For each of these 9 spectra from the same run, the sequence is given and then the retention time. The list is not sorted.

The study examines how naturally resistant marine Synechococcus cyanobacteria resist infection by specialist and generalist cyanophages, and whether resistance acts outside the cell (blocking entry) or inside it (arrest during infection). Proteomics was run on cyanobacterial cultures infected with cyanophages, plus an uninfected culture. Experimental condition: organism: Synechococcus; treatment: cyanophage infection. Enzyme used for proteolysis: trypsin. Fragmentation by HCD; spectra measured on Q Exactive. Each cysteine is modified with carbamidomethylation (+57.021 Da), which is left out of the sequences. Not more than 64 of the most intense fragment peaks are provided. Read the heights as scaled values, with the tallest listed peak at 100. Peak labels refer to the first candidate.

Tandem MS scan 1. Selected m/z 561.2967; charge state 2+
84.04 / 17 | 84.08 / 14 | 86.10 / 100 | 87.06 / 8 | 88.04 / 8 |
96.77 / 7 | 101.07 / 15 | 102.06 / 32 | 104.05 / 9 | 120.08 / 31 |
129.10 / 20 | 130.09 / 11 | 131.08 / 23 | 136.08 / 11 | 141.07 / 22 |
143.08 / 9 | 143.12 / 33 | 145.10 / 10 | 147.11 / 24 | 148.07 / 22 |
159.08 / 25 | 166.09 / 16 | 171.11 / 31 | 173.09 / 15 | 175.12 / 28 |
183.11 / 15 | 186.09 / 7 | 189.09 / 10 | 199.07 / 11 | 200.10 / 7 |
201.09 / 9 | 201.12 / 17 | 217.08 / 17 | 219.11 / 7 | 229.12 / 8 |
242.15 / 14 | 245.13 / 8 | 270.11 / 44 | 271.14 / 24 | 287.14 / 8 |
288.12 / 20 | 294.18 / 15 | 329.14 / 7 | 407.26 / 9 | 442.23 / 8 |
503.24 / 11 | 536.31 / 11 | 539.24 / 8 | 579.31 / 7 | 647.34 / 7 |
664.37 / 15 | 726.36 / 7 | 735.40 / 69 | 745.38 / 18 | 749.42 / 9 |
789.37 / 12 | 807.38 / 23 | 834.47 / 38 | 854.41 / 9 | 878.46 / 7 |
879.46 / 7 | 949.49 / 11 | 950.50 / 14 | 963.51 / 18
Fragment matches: y1 +K = 147.11 | y2 +F = 294.18 | y3 +L = 407.26 | y4 +E = 536.31 | y5 +Q = 664.37 | y6 +A = 735.40 | y7 +V = 834.47 | y8 +E = 963.51 | b2 +AS = 159.08 | b3 +E = 288.12 | y1-H2O = 129.10 | y1-NH3 = 130.09 | y5-NH3 = 647.34 | b2-H2O = 141.07 | b3-H2O = 270.11 | a2 = 131.08 | int. SE-CO = 189.09 | int. SE-H2O = 199.07 | int. AQ = 200.10 | int. EV-CO = 201.12 | int. SE = 217.08 | int. EV = 229.12 | int. AQE = 329.14 | imm. E-H2O = 84.04 | imm. K-NH3 = 84.08 | imm. L/I = 86.10 | imm. Q = 101.07 | imm. E = 102.06 | imm. F = 120.08
Leading candidate: ASEVAQELFK (confidence 99%)
Probable second peptide in the scan: VAAEAVLSMTK, charge 2, m/z 560.31; its peaks: b2 = 171.11 | b3 = 242.15 | b5 = 442.23 | y5 = 579.31 | y7 = 749.42 | y8 = 878.46 | y9 = 949.49
RT (min): 141.7

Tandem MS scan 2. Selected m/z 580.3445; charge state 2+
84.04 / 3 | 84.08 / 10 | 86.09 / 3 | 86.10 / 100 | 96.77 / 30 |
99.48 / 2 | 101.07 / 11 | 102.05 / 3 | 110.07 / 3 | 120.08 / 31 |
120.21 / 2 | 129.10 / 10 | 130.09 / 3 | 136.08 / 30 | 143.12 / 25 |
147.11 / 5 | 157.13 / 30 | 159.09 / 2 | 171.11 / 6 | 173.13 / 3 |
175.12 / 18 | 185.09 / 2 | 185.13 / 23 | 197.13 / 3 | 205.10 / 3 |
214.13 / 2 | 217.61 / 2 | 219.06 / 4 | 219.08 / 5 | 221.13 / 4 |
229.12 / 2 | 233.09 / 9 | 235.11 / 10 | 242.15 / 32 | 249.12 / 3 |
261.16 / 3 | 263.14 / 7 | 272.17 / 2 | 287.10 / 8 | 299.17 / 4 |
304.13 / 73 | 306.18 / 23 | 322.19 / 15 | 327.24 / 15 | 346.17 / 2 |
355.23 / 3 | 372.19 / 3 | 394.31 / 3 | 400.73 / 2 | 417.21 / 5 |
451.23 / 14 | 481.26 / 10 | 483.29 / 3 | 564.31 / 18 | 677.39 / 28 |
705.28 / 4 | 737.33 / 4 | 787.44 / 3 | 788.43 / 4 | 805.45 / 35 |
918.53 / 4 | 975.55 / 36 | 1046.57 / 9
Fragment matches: y1 +R = 175.12 | y2 +F = 322.19 | y3 +E = 451.23 | y4 +L = 564.31 | y5 +L = 677.39 | y6 +Q = 805.45 | y7 +L = 918.53 | y8 +G = 975.55 | b2 +LA = 185.13 | b3 +G = 242.15 | b4 +L = 355.23 | b5 +Q = 483.29 | y6-H2O = 787.44 | y6-NH3 = 788.43 | a2 = 157.13 | a4 = 327.24 | int. GL-CO = 143.12 | int. GL = 171.11 | int. GLQ = 299.17 | imm. E-H2O = 84.04 | imm. L/I = 86.10 | imm. Q = 101.07 | imm. E = 102.05 | imm. F = 120.08
Leading candidate: LAGLQLLEFR (confidence 99%)
RT (min): 209.4

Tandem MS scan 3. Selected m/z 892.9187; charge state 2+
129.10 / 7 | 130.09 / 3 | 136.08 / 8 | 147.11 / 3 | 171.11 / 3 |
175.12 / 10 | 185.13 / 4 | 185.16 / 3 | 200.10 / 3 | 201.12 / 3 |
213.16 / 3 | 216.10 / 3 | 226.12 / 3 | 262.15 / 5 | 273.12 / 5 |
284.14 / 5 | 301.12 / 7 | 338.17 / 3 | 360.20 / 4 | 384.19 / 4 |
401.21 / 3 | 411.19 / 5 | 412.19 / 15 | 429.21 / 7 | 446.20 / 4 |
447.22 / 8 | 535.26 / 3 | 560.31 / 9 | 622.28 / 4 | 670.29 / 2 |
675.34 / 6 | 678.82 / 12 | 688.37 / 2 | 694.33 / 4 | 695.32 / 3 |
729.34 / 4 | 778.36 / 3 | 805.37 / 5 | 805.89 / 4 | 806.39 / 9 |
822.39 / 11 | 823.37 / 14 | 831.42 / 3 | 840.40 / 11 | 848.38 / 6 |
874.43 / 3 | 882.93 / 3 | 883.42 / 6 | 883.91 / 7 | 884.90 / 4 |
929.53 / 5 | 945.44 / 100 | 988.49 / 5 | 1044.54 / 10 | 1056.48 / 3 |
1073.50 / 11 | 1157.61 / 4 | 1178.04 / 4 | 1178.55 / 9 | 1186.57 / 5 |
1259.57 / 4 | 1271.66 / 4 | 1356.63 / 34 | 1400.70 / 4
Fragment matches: y1 +R = 175.12 | y2 +S = 262.15 | y4 +SW = 535.26 | y7 +PES = 848.38 | y8 +P = 945.44 | y9 +Q = 1073.50 | y10 +W = 1259.57 | y11 +P = 1356.63 | y11++ = 678.82 | y12++ +T = 729.34 | b5 = 429.21 | b8 +PWQ = 840.40 | b5-H2O = 411.19 | b7-H2O = 694.33 | b7-NH3 = 695.32 | b8-H2O = 822.39 | b8-NH3 = 823.37 | a2 = 129.10 | p-H2O++ = 883.91 | int. NT = 216.10 | int. QP = 226.12 | int. GNT = 273.12 | int. PW = 284.14 | int. PWQ = 412.19
Leading candidate: GVGNTPWQPPESSWSR (confidence 99%)
RT (min): 159.4

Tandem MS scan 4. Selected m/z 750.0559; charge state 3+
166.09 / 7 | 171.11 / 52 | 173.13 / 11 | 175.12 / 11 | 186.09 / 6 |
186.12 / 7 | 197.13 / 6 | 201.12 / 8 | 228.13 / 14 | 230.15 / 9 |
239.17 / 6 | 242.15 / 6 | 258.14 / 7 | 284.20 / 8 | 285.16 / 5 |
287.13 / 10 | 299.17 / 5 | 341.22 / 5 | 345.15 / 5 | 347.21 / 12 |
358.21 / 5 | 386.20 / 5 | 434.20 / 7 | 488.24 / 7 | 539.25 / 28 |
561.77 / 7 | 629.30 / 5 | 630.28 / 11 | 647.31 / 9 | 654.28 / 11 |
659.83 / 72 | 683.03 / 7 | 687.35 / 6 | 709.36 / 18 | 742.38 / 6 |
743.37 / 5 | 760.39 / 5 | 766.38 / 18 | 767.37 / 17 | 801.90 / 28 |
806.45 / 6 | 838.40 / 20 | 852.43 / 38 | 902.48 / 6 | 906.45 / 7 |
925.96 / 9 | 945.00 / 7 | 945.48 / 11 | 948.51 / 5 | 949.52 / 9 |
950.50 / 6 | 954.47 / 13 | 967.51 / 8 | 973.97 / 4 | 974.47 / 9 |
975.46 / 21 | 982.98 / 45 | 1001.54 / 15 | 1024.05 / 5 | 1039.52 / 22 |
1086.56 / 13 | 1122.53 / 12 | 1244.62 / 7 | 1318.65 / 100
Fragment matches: y1 +R = 175.12 | y5 = 539.25 | y6 +D = 654.28 | y7 +I = 767.37 | y8 +A = 838.40 | y9 +H = 975.46 | y9++ = 488.24 | y10 +F = 1122.53 | y10++ = 561.77 | y12 +PV = 1318.65 | y12++ = 659.83 | y13++ +V = 709.36 | y14++ +N = 766.38 | y15++ +A = 801.90 | y16++ +T = 852.43 | y17++ +F = 925.96 | y18++ +G = 954.47 | y19++ +G = 982.98 | y20++ +L = 1039.52 | b2 +AV = 171.11 | b3 +L = 284.20 | b4 +G = 341.22 | y19-H2O++ = 973.97 | y19-NH3++ = 974.47 | int. AN = 186.09 | int. VP = 197.13 | int. LGG = 228.13 | int. ANV = 285.16 | int. TAN = 287.13 | int. TANV = 386.20 | int. FTAN = 434.20
Leading candidate: AVLGGFTANVPVFHAIDGSGYR (confidence 99%)
RT (min): 204.7

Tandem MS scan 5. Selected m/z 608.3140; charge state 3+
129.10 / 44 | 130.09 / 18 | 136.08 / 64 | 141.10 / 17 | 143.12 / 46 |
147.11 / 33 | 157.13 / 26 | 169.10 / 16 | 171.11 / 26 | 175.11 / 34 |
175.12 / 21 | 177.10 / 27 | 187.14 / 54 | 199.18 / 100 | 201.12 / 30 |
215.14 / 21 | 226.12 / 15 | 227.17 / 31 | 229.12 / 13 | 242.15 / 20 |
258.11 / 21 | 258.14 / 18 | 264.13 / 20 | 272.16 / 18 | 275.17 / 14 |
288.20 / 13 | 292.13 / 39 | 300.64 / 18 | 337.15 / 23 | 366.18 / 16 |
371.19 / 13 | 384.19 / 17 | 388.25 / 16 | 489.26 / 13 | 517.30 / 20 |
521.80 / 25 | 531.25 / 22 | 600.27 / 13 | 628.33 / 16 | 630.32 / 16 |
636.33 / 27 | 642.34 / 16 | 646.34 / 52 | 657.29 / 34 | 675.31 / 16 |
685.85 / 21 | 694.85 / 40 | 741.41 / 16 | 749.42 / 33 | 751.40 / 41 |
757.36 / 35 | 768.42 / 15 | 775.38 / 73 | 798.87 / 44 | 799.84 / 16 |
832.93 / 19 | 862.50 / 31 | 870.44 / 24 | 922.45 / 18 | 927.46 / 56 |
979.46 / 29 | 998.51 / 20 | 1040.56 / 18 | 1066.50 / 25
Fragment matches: y1 +K = 147.11 | y2 +Q = 275.17 | y3 +L = 388.25 | y4 +E = 517.30 | y5 +E = 646.34 | y6 +E = 775.38 | y7 +F = 922.45 | y8 +G = 979.46 | y9 +S = 1066.50 | y15++ = 798.87 | b2 +LI = 227.17 | y1-H2O = 129.10 | y1-NH3 = 130.09 | y2-NH3 = 258.14 | y5-H2O = 628.33 | a2 = 199.18 | int. PAG = 226.12 | int. GFS = 292.13 | int. ELQ = 371.19 | int. PAGTG = 384.19 | int. PAGTGF = 531.25
Leading candidate: LIPAGTGFSGFEEELQK (confidence 99%)
RT (min): 193.1

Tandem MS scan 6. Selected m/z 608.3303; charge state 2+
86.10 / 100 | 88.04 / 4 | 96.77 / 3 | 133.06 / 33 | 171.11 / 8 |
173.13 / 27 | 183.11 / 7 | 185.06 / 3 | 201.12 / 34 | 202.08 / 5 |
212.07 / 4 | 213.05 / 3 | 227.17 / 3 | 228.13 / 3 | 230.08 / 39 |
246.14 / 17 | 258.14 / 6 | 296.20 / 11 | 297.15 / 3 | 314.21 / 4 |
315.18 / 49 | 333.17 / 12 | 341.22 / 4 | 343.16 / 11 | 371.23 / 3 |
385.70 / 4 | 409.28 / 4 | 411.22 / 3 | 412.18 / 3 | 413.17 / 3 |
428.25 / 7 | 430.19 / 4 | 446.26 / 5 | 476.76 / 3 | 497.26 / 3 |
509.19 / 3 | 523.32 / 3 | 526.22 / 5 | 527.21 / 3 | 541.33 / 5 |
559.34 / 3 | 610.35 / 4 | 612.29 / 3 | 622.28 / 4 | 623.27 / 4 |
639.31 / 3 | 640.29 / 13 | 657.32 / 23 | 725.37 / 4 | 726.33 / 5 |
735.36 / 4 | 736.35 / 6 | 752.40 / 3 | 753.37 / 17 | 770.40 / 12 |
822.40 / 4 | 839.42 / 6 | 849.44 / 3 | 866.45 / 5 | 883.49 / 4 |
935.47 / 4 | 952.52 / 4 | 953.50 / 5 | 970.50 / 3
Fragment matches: y2 +GG = 133.06 | y3 +L = 246.14 | y4 +S = 333.17 | y5 +L = 446.26 | y6 +L = 559.34 | b2 +DN = 230.08 | b3 +L = 343.16 | b4 +S = 430.19 | b6 +NL = 657.32 | b7 +L = 770.40 | b8 +L = 883.49 | y3-H2O = 228.13 | y5-H2O = 428.25 | y6-H2O = 541.33 | b2-H2O = 212.07 | b2-NH3 = 213.05 | b4-H2O = 412.18 | b4-NH3 = 413.17 | b5-NH3 = 527.21 | b6-H2O = 639.31 | b6-NH3 = 640.29 | b7-H2O = 752.40 | b7-NH3 = 753.37 | b8-NH3 = 866.45 | a1 = 88.04 | a2 = 202.08 | int. LG = 171.11 | int. LS-CO = 173.13 | int. LS-H2O = 183.11 | int. LS = 201.12 | int. LL = 227.17 | int. SLG = 258.14 | int. LLS-H2O = 296.20 | int. LLS = 314.21 | int. NLL = 341.22 | int. LSLG = 371.23 | imm. L/I = 86.10
Leading candidate: DNLSNLLLSLGG (confidence 99%)
RT (min): 230.4

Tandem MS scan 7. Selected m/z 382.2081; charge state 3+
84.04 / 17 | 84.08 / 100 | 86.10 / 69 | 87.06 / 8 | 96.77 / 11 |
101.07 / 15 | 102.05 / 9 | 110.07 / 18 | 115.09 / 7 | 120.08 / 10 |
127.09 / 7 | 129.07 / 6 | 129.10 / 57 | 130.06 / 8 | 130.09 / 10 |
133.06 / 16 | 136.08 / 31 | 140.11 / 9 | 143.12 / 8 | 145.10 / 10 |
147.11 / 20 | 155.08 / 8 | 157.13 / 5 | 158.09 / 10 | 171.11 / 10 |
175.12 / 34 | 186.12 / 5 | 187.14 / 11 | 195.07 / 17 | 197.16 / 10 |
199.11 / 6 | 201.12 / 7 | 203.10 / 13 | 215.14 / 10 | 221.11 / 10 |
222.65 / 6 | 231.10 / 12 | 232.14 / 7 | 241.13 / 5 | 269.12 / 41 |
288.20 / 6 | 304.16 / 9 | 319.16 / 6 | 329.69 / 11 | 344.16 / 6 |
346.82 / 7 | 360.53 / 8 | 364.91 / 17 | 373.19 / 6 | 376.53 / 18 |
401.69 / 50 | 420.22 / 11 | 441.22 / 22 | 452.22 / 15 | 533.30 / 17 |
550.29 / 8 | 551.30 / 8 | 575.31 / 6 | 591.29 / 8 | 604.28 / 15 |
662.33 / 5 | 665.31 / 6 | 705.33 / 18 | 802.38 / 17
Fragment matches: y1 +R = 175.12 | y2 +E = 304.16 | y3 +H = 441.22 | y3++ = 221.11 | y4 +Y = 604.28 | y5 +T = 705.33 | y6 +P = 802.38 | y6++ = 401.69 | y7++ +T = 452.22 | y1-NH3 = 158.09 | y5-H2O++ = 344.16 | p-NH3+++ = 376.53 | imm. E-H2O = 84.04 | imm. K-NH3 = 84.08 | imm. L/I = 86.10 | imm. E = 102.05 | imm. H = 110.07 | imm. Y = 136.08
Leading candidate: KITPTYHER (confidence 99%)
RT (min): 52.6

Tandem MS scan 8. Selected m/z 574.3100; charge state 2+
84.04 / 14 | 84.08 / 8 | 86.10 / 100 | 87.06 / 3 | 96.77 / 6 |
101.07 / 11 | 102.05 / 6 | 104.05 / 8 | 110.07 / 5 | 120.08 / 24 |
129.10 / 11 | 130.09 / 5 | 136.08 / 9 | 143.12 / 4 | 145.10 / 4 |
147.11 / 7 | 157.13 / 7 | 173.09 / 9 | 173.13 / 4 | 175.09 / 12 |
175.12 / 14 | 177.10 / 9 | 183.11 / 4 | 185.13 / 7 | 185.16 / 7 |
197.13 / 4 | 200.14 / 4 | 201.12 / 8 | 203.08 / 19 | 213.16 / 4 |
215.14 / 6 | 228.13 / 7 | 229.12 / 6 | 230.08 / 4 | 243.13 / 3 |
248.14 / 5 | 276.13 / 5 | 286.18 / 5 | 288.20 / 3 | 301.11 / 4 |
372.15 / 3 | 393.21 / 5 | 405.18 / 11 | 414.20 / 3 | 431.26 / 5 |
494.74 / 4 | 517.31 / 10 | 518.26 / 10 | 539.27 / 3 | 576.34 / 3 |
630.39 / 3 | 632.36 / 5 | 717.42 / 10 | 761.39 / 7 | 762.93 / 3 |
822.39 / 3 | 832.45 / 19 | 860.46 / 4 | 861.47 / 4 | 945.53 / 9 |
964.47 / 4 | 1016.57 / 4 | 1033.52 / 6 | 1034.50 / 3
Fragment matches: y1 +R = 175.12 | y5 = 517.31 | y6 +L = 630.39 | y7 +S = 717.42 | y8 +D = 832.45 | y9 +I = 945.53 | y10 +A = 1016.57 | b2 +MA = 203.08 | a2 = 175.09 | imm. L/I = 86.10 | imm. M = 104.05
Leading candidate: MAIDSLSALAR (confidence 99%)
RT (min): 170.5

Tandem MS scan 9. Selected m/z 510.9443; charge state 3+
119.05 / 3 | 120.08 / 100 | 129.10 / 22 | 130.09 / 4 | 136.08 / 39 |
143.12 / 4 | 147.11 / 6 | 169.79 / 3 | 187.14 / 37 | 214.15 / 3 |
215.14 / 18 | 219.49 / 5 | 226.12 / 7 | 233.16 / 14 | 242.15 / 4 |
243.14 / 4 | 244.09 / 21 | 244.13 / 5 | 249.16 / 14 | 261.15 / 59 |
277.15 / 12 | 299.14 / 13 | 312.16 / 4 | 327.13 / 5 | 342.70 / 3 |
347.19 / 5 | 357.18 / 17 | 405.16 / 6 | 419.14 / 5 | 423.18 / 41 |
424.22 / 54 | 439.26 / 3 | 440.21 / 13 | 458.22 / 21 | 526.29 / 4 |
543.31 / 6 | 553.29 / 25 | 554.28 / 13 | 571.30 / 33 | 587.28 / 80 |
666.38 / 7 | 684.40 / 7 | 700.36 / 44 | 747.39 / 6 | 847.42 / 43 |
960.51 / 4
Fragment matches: y1 +K = 147.11 | y2 +N = 261.15 | y3 +Y = 424.22 | y4 +Y = 587.28 | y5 +L = 700.36 | y6 +F = 847.42 | y7 +L = 960.51 | b2 +TL = 215.14 | b4 +DQ = 458.22 | b5 +L = 571.30 | b6 +L = 684.40 | y1-H2O = 129.10 | y1-NH3 = 130.09 | y2-H2O = 243.14 | y2-NH3 = 244.13 | b3-H2O = 312.16 | b4-H2O = 440.21 | b5-H2O = 553.29 | b5-NH3 = 554.28 | b6-H2O = 666.38 | a2 = 187.14 | a5 = 543.31 | int. QL-CO = 214.15 | int. QL = 242.15 | int. DQ = 244.09 | int. LY-CO = 249.16 | int. LY = 277.15 | int. YY-CO = 299.14 | int. YY = 327.13 | int. LDQ = 357.18 | imm. F = 120.08 | imm. Y = 136.08
Leading candidate: TLDQLLFLYYNK (confidence 99%)
RT (min): 227.7